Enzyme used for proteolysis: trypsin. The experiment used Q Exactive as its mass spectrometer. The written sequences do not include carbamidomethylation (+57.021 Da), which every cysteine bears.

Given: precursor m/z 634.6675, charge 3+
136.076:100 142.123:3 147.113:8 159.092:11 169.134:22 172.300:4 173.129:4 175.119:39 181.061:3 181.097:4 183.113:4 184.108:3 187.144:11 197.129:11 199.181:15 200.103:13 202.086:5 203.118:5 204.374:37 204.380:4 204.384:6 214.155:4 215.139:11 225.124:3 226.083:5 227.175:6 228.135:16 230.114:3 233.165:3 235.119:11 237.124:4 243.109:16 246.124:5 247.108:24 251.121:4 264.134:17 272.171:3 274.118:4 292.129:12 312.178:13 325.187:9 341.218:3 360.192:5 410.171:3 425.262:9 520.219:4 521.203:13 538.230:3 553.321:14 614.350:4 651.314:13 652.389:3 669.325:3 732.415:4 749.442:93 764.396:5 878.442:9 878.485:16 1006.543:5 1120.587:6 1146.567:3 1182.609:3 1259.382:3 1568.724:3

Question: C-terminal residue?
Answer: Arginine, R.

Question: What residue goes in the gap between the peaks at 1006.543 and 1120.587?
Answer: That is a gap of 114.044, so it matches asparagine (N) (residue mass 114.043).

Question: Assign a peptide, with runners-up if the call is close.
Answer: QYYTLLNQEPVQIHR (confident)

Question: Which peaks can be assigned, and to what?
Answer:
| m/z | ion |
|---|---|
| 136.08 | Y immonium |
| 169.13 | int(PV-CO) |
| 175.12 | y1 |
| 187.14 | int(TL-CO) |
| 197.13 | int(PV) |
| 199.18 | int(LL-CO) |
| 215.14 | int(TL) |
| 227.18 | int(LL) |
| 228.14 | int(LN) |
| 243.11 | int(NQ) |
| 264.13 | a2 |
| 274.12 | b2-H2O |
| 292.13 | b2 |
| 312.18 | y2 |
| 325.19 | int(PVQ) |
| 341.22 | int(LLN) |
| 425.26 | y3 |
| 538.23 | b4-H2O |
| 553.32 | y4 |
| 651.31 | b5-H2O |
| 652.39 | y5 |
| 669.33 | b5 |
| 732.42 | y6-NH3 |
| 749.44 | y6 |
| 764.40 | b6-H2O |
| 878.44 | b7-H2O |
| 878.49 | y7 |
| 1006.54 | y8 |
| 1120.59 | y9 |